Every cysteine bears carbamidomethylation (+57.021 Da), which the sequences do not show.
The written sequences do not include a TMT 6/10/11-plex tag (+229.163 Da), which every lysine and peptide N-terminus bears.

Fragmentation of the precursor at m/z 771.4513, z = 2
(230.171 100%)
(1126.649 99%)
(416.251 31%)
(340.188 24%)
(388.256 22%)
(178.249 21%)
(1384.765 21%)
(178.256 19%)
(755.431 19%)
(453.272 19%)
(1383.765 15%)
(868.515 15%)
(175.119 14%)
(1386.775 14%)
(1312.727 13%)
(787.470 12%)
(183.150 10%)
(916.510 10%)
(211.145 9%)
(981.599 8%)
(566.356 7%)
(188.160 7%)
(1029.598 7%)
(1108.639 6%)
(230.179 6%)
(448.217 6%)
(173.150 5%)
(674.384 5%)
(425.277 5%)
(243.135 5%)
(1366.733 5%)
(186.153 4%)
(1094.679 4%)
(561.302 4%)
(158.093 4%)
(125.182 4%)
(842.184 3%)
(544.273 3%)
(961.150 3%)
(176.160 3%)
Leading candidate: WPIEILLSGER (secure)
PTMs: only the fixed ones
Elemental formula: C69[13C]4H117N16[15N]O19
Theoretical neutral mass: 1540.8816 Da
Mass error: +4.2 ppm
Matched intensity: 75%
Source protein: Metal dependent phosphohydrolase (Dhaf_4085, B8FT78)
Residues: 68-78
Taxon: Desulfitobacterium hafniense
Neutral mass: 1540.888 Da
Order not fixed by the main ion series: S8-E10
Annotation: 158.093 [y1-NH3]; 175.119 [y1]; 183.150 [PI-CO internal]; 211.145 [PI internal]; 230.171 [cleaved tag]; 243.135 [IE internal]; 340.188 [PIE internal]; 388.256 [a1]; 416.251 [b1]; 448.217 [y4]; 453.272 [PIEI internal]; 544.273 [y5-NH3]; 561.302 [y5]; 566.356 [PIEIL internal]; 674.384 [y6]; 755.431 [b4]; 787.470 [y7]; 868.515 [b5]; 916.510 [y8]; 981.599 [b6]; 1029.598 [y9]; 1094.679 [b7]; 1108.639 [y10-H2O]; 1126.649 [y10]

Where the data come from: Material from Desulfitobacterium hafniense DCB-2 was analysed. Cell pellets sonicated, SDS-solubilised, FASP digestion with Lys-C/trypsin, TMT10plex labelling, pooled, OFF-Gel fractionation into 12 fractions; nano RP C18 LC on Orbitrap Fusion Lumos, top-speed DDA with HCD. Conditions of this sample: strain: DCB-2; material: cells; extract: OFF-Gel peptide fraction; fraction: 02. Digestion protease: trypsin. MS instrument: Orbitrap Fusion Lumos | fragmentation: HCD.